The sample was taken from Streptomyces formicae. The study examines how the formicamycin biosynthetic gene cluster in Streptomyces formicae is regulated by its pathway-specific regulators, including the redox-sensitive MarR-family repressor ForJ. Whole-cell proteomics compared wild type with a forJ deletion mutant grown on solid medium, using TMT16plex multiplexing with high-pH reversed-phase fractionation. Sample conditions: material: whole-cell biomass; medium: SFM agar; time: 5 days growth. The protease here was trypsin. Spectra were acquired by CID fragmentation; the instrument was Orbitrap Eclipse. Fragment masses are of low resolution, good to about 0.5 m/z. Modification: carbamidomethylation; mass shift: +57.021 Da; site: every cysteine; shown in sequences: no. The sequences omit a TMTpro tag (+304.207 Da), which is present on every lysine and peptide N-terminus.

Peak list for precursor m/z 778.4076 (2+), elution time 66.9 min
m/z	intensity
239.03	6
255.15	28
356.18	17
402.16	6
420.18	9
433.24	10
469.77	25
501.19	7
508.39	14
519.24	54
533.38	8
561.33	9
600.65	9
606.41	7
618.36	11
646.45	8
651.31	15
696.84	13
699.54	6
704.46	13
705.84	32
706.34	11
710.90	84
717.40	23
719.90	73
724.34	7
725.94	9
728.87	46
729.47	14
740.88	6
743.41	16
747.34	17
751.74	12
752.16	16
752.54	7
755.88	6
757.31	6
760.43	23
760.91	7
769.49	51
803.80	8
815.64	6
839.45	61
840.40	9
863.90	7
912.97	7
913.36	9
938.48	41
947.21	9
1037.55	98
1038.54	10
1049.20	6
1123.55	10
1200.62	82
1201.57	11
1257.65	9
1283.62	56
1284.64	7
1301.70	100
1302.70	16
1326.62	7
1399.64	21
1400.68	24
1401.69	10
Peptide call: QGAYDVVYTHV (0.99)
Chemical formula: C65[13C]7H107N15[15N]2O21 | Theoretical neutral mass: 1554.8003 Da | Precursor mass error: +0.2 ppm | Organism: Streptomyces formicae | Measured neutral mass: 1554.801 Da | Peptide ends: one end was not made by the enzyme | Order not fixed by the main ion series: G2-A3
Annotated peaks: 255.15 is y2, 356.18 is y3, 433.24 is b1, 501.19 is y4-H2O, 519.24 is y4, 533.38 is a3, 561.33 is b3, 618.36 is y5, 706.34 is b4-H2O, 717.40 is y6, 719.90 is b10^2, 724.34 is b4, 769.49 is parent-H2O^2, 839.45 is b5, 840.40 is b5+i, 938.48 is b6, 1037.55 is b7, 1038.54 is b7+i, 1123.55 is y10, 1200.62 is b8, 1201.57 is b8+i, 1283.62 is b9-H2O, 1301.70 is b9, 1302.70 is b9+i